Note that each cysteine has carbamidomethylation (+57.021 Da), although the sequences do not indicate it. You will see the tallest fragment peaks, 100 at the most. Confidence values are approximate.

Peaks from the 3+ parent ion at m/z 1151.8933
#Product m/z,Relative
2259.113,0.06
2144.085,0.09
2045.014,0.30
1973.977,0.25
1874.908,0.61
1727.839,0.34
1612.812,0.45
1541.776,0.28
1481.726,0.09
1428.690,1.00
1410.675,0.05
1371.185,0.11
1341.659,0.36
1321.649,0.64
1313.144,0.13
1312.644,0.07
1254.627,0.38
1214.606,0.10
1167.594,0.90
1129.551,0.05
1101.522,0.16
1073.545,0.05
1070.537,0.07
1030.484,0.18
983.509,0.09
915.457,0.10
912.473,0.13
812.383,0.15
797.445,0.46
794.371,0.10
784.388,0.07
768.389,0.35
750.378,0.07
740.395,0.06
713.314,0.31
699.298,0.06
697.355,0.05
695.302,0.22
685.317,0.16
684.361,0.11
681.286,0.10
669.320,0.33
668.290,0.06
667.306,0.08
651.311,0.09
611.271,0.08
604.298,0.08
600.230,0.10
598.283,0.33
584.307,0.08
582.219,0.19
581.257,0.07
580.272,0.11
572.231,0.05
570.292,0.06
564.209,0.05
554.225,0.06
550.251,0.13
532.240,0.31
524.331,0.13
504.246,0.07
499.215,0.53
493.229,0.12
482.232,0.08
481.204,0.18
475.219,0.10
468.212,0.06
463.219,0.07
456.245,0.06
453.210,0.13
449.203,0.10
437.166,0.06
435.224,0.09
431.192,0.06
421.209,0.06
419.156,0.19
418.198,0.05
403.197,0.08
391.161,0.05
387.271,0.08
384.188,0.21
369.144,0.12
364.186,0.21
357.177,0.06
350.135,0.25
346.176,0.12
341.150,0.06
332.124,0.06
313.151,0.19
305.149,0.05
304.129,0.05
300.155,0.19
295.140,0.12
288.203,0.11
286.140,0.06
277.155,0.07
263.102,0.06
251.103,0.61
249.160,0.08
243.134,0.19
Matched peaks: 243.134: int. IE, 249.160: int. YI-CO, 251.103: b2, 263.102: int. FD, 277.155: int. YI, 286.140: int. ADV, 288.203: y2, 295.140: int. PSQ-H2O, 300.155: int. IEG, 313.151: int. PSQ, 332.124: int. EGY-H2O, 346.176: b3-H2O, 350.135: int. EGY, 357.177: int. ADVA, 364.186: b3, 384.188: int. PSQA, 387.271: y3, 449.203: int. EGYV, 463.219: int. YIEG, 475.219: b4-H2O, 493.229: b4, 499.215: int. PSQAD, 524.331: y4, 532.240: b5-H2O, 550.251: b5, 584.307: y10^2, 598.283: int. PSQADV, 684.361: y5, 685.317: a6, 695.302: b6-H2O, 713.314: b6, 784.388: a7, 794.371: b7-H2O, 797.445: y6, 812.383: b7, 912.473: y7, 983.509: y8, 1070.537: y9, 1167.594: y10, 1254.627: y11, 1312.644: y25-H2O^2, 1313.144: y25-NH3^2, 1321.649: y25^2, 1341.659: y12, 1371.185: y26^2, 1410.675: y13-H2O, 1428.690: y13, 1541.776: y14, 1612.812: y15, 1727.839: y16, 1874.908: y17, 1973.977: y18, 2045.014: y19, 2144.085: y20, 2259.113: y21
Call: SYIEGYVPSQADVAVFDAISSSPSADLCHVLR, confident, 99%
Mods: only the fixed ones
Chemical formula: C152H233N39O51S
Monoisotopic mass: 3452.6558 Da
Intensity explained: 74%
From protein: Elongation factor 1-beta (A0A8P4K9Q3)
Residues: 23-54
Neutral mass: 3452.658 Da

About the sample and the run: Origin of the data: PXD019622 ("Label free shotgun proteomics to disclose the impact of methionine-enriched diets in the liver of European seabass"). The sample is from Dicentrarchus labrax. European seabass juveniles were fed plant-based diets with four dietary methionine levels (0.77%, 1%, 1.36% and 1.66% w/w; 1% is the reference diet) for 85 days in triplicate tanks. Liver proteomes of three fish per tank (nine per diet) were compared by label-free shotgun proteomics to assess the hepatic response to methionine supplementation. The sample: material: liver; time: 85 days of feeding. Enzyme: trypsin. The data come from Q Exactive.